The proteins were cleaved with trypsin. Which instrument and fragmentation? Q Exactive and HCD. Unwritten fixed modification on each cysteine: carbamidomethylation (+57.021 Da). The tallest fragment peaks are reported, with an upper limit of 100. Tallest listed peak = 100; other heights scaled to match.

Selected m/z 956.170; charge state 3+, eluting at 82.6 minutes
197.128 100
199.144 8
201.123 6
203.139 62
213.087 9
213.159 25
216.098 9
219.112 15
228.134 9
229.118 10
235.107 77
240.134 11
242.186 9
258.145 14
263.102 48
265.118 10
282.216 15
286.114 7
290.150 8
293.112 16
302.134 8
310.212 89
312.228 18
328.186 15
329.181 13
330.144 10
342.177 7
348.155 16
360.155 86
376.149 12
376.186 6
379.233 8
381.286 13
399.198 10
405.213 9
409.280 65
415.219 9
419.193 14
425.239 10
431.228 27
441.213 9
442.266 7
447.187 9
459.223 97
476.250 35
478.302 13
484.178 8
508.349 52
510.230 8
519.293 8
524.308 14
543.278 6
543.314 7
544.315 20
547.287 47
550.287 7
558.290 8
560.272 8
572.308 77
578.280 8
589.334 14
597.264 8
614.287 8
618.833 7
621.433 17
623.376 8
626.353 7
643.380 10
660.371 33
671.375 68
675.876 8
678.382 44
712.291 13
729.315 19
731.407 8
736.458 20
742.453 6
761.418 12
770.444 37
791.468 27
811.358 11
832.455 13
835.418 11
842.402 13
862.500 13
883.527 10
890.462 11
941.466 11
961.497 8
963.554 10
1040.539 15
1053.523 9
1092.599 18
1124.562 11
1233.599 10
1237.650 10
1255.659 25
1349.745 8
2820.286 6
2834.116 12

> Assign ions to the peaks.
203.139 -> y2, 550.287 -> y5, 678.382 -> y6, 791.468 -> y7, 862.500 -> y8, 963.554 -> y9, 1092.599 -> y10, 1255.659 -> y11, 263.102 -> b2, 360.155 -> b3, 459.223 -> b4, 572.308 -> b5, 671.375 -> b6, 770.444 -> b7, 883.527 -> b8, 660.371 -> y6-H2O, 1237.650 -> y11-H2O, 441.213 -> b4-H2O, 235.107 -> a2, 431.228 -> a4, 544.315 -> a5, 643.380 -> a6, 742.453 -> a7, 286.114 -> int GNN, 290.150 -> int FAA, 302.134 -> int ETA, 310.212 -> int PVI, 312.228 -> int VIV, 328.186 -> int VID, 330.144 -> int EFA-H2O, 342.177 -> int NNL, 348.155 -> int EFA, 399.198 -> int GNNL, 405.213 -> int KEF, 409.280 -> int PVIV, 415.219 -> int VIDS, 419.193 -> int EFAA, 442.266 -> int AIKE, 476.250 -> int KEFA, 508.349 -> int PVIVV, 621.433 -> int PVIVVI

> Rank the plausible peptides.
DFPVIVVIDSQGNNLYETAIKEFAAI
Match confidence: 99%
Competing matches: n/a

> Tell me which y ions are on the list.
y2, y5, y6, y7, y8, y9, y10 and y11.

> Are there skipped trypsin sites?
Yes, 1: after K21.